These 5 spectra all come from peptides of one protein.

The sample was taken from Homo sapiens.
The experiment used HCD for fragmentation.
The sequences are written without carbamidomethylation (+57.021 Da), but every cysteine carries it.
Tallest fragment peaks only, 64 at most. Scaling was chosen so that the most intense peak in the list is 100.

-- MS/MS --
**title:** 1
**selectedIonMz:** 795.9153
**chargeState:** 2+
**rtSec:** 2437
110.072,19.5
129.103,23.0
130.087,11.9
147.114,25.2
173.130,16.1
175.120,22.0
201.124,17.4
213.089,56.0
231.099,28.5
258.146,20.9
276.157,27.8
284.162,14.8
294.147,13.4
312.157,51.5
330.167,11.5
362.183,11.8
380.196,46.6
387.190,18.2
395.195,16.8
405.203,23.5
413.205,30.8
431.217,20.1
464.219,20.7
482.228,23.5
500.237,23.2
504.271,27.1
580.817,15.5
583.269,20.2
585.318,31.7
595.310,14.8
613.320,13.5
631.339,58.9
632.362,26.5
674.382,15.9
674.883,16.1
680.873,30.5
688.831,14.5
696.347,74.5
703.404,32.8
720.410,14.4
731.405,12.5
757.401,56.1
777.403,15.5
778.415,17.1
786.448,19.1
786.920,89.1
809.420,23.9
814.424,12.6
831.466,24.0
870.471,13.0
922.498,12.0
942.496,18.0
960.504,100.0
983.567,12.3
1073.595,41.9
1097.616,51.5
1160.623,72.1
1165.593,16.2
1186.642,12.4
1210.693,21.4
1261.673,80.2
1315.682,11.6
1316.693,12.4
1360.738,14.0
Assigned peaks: y8 at 960.504; parent-H2O++ at 786.920; y11 at 1261.673; y10 at 1160.623; b6 at 631.339; b2-H2O at 213.089; b3-H2O at 312.157; y9 at 1073.595; y6 at 703.404; b11-NH3++ at 585.318; b4-H2O at 413.205; y12++ at 680.873; b2 at 231.099; y2 at 276.157; y4 at 504.271; y5 at 632.362; y1 at 147.114; y7 at 831.466; y3 at 405.203; b5-H2O at 500.237; y1-H2O at 129.103; y2-H2O at 258.146; b4 at 431.217; y3-H2O at 387.190; y8-H2O at 942.496; int(TV) at 201.124; int(TV-CO) at 173.130; y10++ at 580.817; y12 at 1360.738; b6-H2O at 613.320; y13++ at 731.405; b11 at 1186.642; b12 isotope at 1316.693; y1-NH3 at 130.087; b12 at 1315.682; b3 at 330.167
Candidates:
  ETVTSIEQAKVEEK, 99%

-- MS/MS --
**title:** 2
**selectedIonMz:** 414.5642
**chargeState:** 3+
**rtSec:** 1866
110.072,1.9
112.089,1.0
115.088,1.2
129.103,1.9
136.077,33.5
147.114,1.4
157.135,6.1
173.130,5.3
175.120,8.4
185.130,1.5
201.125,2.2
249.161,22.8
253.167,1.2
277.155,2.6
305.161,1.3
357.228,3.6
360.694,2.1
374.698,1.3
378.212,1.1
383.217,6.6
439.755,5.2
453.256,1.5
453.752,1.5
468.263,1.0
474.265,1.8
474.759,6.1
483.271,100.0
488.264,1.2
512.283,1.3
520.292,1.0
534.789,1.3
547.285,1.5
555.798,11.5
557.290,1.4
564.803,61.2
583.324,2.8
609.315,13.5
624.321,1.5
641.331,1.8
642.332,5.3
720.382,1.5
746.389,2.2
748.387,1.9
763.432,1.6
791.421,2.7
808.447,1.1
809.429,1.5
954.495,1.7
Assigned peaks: y8++ at 483.271; y9++ at 564.803; immonium Y at 136.077; a2 at 249.161; y5 at 609.315; y9-H2O++ at 555.798; y1 at 175.120; y3 at 383.217; y8-NH3++ at 474.759; int(SL-CO) at 173.130; y7++ at 439.755; int(SLR) at 357.228; b2 at 277.155; int(SL) at 201.125; y6-NH3 at 748.387; immonium H at 110.072; y8-H2O++ at 474.265; y5++ at 305.161; y6-NH3++ at 374.698; immonium R-NH3 at 112.089; int(YSLR) at 520.292
Candidates:
  LYSLRPEHAR, 99%

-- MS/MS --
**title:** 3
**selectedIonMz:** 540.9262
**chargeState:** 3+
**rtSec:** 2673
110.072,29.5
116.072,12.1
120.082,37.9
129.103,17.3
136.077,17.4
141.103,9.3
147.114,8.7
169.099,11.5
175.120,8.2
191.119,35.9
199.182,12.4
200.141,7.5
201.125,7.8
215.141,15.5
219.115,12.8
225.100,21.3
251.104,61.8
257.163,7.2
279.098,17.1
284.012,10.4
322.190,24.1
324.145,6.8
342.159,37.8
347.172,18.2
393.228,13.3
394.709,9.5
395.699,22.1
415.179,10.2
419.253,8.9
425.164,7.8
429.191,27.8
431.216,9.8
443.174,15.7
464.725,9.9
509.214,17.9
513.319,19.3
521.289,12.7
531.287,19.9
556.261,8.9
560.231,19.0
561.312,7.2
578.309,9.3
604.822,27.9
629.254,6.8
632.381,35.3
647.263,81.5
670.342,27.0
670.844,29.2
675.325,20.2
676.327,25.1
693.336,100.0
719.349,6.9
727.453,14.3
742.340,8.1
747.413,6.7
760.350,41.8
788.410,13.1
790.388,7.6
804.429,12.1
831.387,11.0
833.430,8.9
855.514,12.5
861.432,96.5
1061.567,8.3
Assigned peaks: b7 at 693.336; b9 at 861.432; y5 at 647.263; y6 at 760.350; y2 at 342.159; immonium H at 110.072; y3 at 429.191; b3 at 322.190; b8++ at 395.699; int(SH) at 225.100; b7-H2O at 675.325; y4 at 560.231; b7++ at 347.172; int(SMSH) at 443.174; b4 at 393.228; b5 at 521.289; int(PA) at 169.099; y7 at 831.387; y8++ at 464.725; b9++ at 431.216; b6 at 578.309; int(PA-CO) at 141.103; a9 at 833.430; y6-H2O at 742.340; int(LS) at 201.125; b8 at 790.388; y5-H2O at 629.254
Candidates:
  ALHAQGDPALSMSHW, 99%

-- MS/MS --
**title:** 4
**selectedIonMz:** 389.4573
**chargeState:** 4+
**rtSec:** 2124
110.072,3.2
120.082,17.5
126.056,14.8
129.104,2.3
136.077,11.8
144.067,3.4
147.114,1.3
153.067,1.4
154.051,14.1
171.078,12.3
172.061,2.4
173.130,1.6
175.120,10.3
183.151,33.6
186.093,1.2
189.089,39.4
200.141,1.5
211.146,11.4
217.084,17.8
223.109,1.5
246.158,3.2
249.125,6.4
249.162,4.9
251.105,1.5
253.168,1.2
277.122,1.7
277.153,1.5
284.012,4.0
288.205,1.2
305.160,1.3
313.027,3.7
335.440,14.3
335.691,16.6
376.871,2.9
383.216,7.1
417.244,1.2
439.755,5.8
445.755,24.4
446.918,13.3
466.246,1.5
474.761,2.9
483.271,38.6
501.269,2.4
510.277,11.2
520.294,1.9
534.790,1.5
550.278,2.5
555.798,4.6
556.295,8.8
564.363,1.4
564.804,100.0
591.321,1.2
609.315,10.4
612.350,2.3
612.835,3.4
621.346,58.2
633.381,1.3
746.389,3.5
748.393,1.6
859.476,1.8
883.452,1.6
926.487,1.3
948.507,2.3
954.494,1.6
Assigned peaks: y9++ at 564.804; y10++ at 621.346; a2 at 189.089; y8++ at 483.271; int(PL-CO) at 183.151; b2 at 217.084; y11++++ isotope at 335.691; y11++++ at 335.440; y11+++ at 446.918; immonium Y at 136.077; int(PL) at 211.146; y5 at 609.315; y1 at 175.120; y9-NH3++ at 556.295; y3 at 383.216; y7++ at 439.755; y9-H2O++ at 555.798; y10-NH3++ at 612.835; immonium H at 110.072; y2 at 246.158; y9+++ at 376.871; y8-NH3++ at 474.761; y8-NH3 at 948.507; int(YSLR) at 520.294; y6-NH3 at 748.393; int(YS) at 251.105; int(YS-CO) at 223.109; y5++ at 305.160
Candidates:
  SEPLYSLRPEHAR, 99%

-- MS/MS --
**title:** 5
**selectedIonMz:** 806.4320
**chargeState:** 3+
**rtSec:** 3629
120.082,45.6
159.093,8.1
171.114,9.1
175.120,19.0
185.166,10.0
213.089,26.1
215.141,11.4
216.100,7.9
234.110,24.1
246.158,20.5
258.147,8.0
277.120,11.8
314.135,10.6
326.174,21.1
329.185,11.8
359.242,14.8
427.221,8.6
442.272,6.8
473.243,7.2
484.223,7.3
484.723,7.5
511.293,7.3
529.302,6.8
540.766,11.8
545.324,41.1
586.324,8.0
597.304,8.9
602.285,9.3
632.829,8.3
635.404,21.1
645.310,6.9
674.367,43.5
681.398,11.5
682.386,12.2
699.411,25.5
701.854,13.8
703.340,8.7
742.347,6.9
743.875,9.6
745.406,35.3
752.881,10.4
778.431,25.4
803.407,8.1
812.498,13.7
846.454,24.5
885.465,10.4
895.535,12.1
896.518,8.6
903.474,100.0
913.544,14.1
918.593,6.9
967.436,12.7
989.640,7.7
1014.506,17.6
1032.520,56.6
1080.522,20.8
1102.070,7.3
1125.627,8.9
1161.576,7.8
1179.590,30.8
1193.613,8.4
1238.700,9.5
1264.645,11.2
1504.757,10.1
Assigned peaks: y8 at 903.474; y9 at 1032.520; immonium F at 120.082; y5 at 674.367; y4 at 545.324; y6 at 745.406; y10 at 1179.590; int(PD) at 213.089; b7 at 699.411; y7 at 846.454; int(PDL) at 326.174; y2 at 246.158; y1 at 175.120; y9-H2O at 1014.506; y3 at 359.242; b9 at 913.544; b8 at 812.498; b7-NH3 at 682.386; b9-H2O at 895.535; int(FE) at 277.120; int(LTN) at 329.185; b7-H2O at 681.398; int(LT) at 215.141; int(TPD) at 314.135; y13++ at 752.881; y8-H2O at 885.465; y13 at 1504.757; y13-H2O++ at 743.875; b12 at 1238.700; int(PDLFE) at 602.285; b2 at 171.114; b11 at 1125.627; int(ITPD) at 427.221; b9-NH3 at 896.518; y14++ at 803.407; immonium W at 159.093; b6 at 586.324; b3 at 258.147; int(TN) at 216.100; y10-H2O at 1161.576; int(PDLF) at 473.243; int(LTNI) at 442.272
Candidates:
  VASLTNIITPDLFEGTAEWIAR, 99%

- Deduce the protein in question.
  Protein farnesyltransferase subunit beta (FNTB, P49356).

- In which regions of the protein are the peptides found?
  SEPLYSLRPEHAR (20-32), LYSLRPEHAR (23-32), ETVTSIEQAKVEEK (41-54), VASLTNIITPDLFEGTAEWIAR (210-231), ALHAQGDPALSMSHW (314-328).

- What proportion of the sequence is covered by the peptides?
  64 of 437 residues (15%).